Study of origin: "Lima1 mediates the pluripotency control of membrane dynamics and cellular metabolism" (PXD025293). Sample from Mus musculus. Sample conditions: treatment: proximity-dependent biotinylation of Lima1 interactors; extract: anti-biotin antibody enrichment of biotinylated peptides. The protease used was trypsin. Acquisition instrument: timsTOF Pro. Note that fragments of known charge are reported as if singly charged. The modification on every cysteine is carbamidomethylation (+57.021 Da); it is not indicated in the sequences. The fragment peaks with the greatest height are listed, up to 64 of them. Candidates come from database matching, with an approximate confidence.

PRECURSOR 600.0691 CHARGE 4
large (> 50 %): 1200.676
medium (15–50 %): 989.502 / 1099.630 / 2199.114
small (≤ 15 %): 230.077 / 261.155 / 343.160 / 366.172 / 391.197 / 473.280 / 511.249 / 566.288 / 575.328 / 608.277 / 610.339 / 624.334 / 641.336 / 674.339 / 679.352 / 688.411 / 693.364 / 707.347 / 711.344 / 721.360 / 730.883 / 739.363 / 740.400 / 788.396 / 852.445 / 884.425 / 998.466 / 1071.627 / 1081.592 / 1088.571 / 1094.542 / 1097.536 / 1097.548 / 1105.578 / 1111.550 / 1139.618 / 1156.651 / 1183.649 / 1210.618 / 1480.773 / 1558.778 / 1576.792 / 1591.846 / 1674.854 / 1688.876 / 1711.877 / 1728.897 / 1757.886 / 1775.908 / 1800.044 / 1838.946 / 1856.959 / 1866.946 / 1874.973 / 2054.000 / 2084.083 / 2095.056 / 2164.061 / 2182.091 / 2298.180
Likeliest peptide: VVDNLQHLYNLVHLDLSYNK
Estimated confidence: 0.99
Elemental formula: C109H169N29O32; Calculated monoisotopic mass: 2396.2488 Da; Precursor error: -0.6 ppm; Matched intensity: 34%; Cleavages seen: 13 of 19; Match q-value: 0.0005; Observed mass: 2396.247 Da
Peak identities:
m/z 2199.114: y18
m/z 989.502: y8
m/z 1183.649: y10-H2O
m/z 2298.180: y19
m/z 1728.897: y14
m/z 852.445: y7
m/z 739.363: y6
m/z 624.334: y5
m/z 1591.846: y13
m/z 1856.959: y15
m/z 2182.091: y18-NH3
m/z 1088.571: y9
m/z 2084.083: y17
m/z 1838.946: y15-H2O
m/z 511.249: y4
m/z 788.396: b7-H2O
m/z 1711.877: y14-NH3
m/z 391.197: LYN internal
m/z 261.155: y2
m/z 343.160: DNL internal
m/z 730.883: y12-H2O(2+)